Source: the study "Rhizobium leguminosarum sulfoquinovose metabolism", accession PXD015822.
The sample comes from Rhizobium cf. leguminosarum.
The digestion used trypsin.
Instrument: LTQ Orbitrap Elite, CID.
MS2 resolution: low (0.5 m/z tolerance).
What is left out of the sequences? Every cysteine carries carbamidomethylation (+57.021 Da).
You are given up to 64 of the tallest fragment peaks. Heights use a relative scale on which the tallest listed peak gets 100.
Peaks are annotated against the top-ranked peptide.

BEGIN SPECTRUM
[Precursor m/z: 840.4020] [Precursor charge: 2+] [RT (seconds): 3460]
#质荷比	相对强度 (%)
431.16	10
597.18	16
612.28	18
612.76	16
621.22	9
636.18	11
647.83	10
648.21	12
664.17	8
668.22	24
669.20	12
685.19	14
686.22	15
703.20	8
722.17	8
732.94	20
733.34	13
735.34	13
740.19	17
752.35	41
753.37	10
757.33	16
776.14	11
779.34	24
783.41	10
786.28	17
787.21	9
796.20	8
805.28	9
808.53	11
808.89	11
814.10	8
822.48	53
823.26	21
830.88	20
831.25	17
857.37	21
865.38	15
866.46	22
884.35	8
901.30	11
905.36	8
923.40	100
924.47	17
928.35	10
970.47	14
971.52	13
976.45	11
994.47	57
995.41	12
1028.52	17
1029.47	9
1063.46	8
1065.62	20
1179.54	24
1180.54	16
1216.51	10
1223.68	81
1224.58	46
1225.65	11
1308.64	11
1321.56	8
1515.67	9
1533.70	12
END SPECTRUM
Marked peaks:
y5	621.22
y7 +GT	779.34
y8 +S	866.46
y9 +G	923.40
y10 +A	994.47
y11 +A	1065.62
y12 +N	1179.54
y13 +E	1308.64
y15(2+) +LE	776.14
b6	686.22
b7 +A	757.33
b9 +GS	901.30
b13	1321.56
b15 +LV	1533.70
y10-H2O	976.45
b5-H2O	597.18
b6-H2O	668.22
b7-NH3	740.19
b9-NH3	884.35
b15-H2O	1515.67
p-H2O(2+)	831.25
y9+i	924.47
y10+i	995.41
y12+i	1180.54
Candidate: ELEENAAGSGTMMLVK
Posterior probability: 0.99
Could also be: none
Chemical formula: C69H118N18O26S2; Calculated monoisotopic mass: 1678.7906 Da; Error: -0.7 ppm; Backbone bonds with an ion: 11 of 15; Precursor neutral mass: 1678.789 Da; Order not shown by the fragments: L2-E3, G10-T11, L14-V15